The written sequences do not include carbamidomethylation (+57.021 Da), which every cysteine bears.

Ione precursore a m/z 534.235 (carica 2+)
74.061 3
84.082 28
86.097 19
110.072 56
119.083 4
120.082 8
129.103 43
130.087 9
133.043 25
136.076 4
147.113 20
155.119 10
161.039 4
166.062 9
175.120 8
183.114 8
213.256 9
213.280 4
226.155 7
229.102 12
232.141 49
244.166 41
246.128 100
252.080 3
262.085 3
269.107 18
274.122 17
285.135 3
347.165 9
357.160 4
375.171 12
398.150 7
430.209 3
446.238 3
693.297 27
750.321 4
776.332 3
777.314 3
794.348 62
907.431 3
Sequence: CLTCSVDGR (very strong)
Modifications: only the fixed ones
Elemental formula: C40H70N14O16S2
Monoisotopic mass: 1066.4536 Da
Share of listed intensity explained: 53%
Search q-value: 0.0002
Protein: Uncharacterized protein (DPMN_031324, A0A9D4RH80)
Taxon: Dreissena polymorpha
Observed mass: 1066.455 Da
Peaks accounted for:
175.120 → y1
232.141 → y2
347.165 → y3
446.238 → y4
693.297 → y6
794.348 → y7
907.431 → y8
274.122 → b2
375.171 → b3
776.332 → y7-H2O
777.314 → y7-NH3
357.160 → b3-H2O
133.043 → a1
246.128 → a2
262.085 → int TC
74.061 → imm T
86.097 → imm L/I

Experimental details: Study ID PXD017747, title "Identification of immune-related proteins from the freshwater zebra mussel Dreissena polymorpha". The biological source of the sample is Dreissena polymorpha. The peptides result from digestion with trypsin. The measurements were made on Q Exactive HF.